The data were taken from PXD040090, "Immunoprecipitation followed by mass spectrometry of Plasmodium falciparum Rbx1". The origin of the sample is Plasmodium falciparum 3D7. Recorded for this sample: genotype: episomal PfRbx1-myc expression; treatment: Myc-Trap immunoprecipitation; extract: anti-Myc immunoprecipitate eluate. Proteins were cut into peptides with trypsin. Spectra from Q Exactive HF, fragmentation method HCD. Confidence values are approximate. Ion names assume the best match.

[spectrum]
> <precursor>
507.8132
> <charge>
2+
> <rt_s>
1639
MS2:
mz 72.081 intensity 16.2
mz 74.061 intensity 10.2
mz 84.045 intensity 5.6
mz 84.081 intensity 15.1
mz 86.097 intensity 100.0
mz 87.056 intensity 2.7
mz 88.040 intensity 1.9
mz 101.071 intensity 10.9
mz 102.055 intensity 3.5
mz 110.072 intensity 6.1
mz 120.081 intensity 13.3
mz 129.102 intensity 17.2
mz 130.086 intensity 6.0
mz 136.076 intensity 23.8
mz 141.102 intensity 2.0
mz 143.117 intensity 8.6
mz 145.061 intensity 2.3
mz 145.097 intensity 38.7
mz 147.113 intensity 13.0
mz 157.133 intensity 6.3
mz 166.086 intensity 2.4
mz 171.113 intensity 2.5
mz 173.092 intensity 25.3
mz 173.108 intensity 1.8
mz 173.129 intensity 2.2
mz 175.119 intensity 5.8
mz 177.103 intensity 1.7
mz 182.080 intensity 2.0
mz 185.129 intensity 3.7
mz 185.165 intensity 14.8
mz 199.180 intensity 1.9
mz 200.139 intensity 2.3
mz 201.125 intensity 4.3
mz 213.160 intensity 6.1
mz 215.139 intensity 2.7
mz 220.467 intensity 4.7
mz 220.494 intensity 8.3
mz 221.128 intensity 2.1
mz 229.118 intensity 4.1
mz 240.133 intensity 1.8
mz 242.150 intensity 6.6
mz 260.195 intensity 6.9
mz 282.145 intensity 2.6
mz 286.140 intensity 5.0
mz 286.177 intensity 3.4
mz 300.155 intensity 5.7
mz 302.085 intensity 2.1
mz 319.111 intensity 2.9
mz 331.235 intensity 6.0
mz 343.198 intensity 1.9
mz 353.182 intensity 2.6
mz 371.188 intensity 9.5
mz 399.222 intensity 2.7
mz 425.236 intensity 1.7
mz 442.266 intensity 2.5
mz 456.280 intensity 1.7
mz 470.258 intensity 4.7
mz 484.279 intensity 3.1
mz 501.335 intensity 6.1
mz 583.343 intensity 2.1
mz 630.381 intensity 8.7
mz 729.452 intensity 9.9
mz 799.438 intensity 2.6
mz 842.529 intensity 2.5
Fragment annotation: 147.113 y1 +K; 260.195 y2 +I; 331.235 y3 +A; 501.335 y5 +GL; 630.381 y6 +E; 729.452 y7 +V; 842.529 y8 +I; 173.092 b2 +TA; 286.177 b3 +I; 129.102 y1-H2O; 130.086 y1-NH3; 74.061 a1; 145.097 a2; 143.117 int. GL-CO; 157.133 int. AI-CO; 171.113 int. GL; 185.129 int. AI; 185.165 int. IV-CO; 201.125 int. VE-CO; 213.160 int. IV; 229.118 int. VE; 242.150 int. GLA; 282.145 int. EGL-H2O; 286.140 int. VEG; 300.155 int. EGL; 399.222 int. IVEG; 72.081 V immonium; 84.045 E-H2O immonium; 84.081 K-NH3 immonium; 86.097 L/I immonium; 102.055 E immonium
Leading candidate: TAIVEGLAIK (confidence 0.99)
Mods: none
Elemental formula: C46H83N11O14
Theoretical neutral mass: 1013.6121 Da
Intensity explained: 72%
Backbone bonds with an ion: 7 of 9
Source protein: Chaperone protein ClpB1 (PF3D7_0816600, Q8IB03)
Location: 366-375
Taxon: Plasmodium falciparum
Measured neutral mass: 1013.612 Da
Order taken from the database: T1-A2, G6-L7